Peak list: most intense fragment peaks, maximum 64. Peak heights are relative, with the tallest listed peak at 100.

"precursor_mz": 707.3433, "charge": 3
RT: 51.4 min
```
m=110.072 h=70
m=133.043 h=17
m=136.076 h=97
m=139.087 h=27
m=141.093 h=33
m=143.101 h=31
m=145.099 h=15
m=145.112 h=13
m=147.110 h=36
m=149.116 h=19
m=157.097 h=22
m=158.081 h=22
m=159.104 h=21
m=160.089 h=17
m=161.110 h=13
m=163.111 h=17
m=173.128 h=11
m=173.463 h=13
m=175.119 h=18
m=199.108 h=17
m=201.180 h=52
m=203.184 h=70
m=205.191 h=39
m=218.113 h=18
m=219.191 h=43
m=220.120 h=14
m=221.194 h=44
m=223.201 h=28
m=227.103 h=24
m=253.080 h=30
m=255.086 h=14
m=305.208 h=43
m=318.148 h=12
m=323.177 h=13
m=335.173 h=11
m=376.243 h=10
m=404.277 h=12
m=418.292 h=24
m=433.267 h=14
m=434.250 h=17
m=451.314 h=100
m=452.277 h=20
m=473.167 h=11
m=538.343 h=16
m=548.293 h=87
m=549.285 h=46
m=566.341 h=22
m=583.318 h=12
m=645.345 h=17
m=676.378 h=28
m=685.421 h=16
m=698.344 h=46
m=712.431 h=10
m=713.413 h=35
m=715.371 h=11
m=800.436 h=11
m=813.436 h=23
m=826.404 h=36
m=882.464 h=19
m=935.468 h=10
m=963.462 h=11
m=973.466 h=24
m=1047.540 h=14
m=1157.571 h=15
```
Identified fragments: immonium H 110.072, cleaved tag 305.208, y1 451.314, b1 452.277, int PEMD 473.167, y2 538.343, b2 583.318, y3 685.421, b3 698.344, y4 800.436, b4 826.404, a5 935.468, b5 963.462, y7 1157.571
Ranking:
  [+304.2054]-FMDQHPEMDFSK[+304.2054] (99%)
Modified residues: an iTRAQ 8-plex tag on the N-terminus and an iTRAQ 8-plex tag on K12; Calculated mass: 2119.0328 Da; Precursor error: -11.7 ppm; Intensity explained: 25%; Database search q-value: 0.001; Protein: Nuclear migration protein nudC (NUDC, A0A4X1UR50); Position in protein: 394-405; Taxon: Sus scrofa; Precursor neutral mass: 2119.008 Da; Order taken from the database: P6-M8

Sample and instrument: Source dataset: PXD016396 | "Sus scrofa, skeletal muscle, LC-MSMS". The sample was prepared from Sus scrofa domesticus. Muscle lysed in SDS/urea buffer with PMSF, reduced with TCEP, alkylated with iodoacetamide, trypsin digested, iTRAQ 8-plex labelled, pooled and fractionated; nano-LC-MS/MS on an Orbitrap instrument. Recorded for this sample: run type: fraction series; strain: Duroc x Landrace x Large White crossbred; material: longissimus dorsi skeletal muscle; multiplexed diets: control (1.31% lysine), lysine deficiency (0.83% lysine), lysine rescue, pooled reference; fraction: 12. Enzyme used for proteolysis: trypsin. The peptide ions were fragmented by HCD; the mass spectrometer was Orbitrap Fusion.